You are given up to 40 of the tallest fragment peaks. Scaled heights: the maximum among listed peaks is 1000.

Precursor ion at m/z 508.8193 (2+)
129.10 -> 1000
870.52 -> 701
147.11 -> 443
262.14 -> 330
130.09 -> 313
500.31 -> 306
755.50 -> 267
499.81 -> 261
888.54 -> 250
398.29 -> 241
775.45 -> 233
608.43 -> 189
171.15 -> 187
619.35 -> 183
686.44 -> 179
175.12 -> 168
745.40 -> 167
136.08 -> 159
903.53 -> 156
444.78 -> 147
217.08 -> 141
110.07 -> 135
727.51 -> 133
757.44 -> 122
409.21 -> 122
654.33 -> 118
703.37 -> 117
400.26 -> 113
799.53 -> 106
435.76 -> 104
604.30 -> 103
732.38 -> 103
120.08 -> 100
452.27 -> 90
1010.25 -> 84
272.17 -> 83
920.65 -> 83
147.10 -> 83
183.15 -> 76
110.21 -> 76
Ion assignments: 147.11 y1, 262.14 y2, 409.21 y3, 619.35 y5, 775.45 y6, 903.53 y7, 452.27 y7^2, 398.29 b3, 608.43 b5, 755.50 b6, 870.52 b7, 435.76 b7^2, 129.10 y1-18, 130.09 y1-17, 757.44 y6-18, 499.81 prec-18^2, 500.31 prec-17^2, 120.08 imm. F
Candidate sequences:
1. LKRPLFDK [secure]
Mods: none
Molecular formula: C48H81N13O11
Error: +6.1 ppm
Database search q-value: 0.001
Specificity: one end was not made by the enzyme

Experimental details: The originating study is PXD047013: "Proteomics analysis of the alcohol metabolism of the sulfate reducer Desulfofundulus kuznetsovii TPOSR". The sample derives from Desulfofundulus sp. TPOSR. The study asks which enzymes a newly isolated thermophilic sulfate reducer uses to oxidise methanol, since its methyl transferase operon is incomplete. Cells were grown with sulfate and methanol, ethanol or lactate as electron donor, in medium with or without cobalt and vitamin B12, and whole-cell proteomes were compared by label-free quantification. Sample conditions: strain: TPOSR (DSM 110707); genome: GCF_011393055.1; material: cells; treatment: lactate (20 mM) as electron donor; time: mid-exponential phase. The protein sample was treated with trypsin for digestion. Note that the data were acquired on Orbitrap Exploris 480 with HCD fragmentation.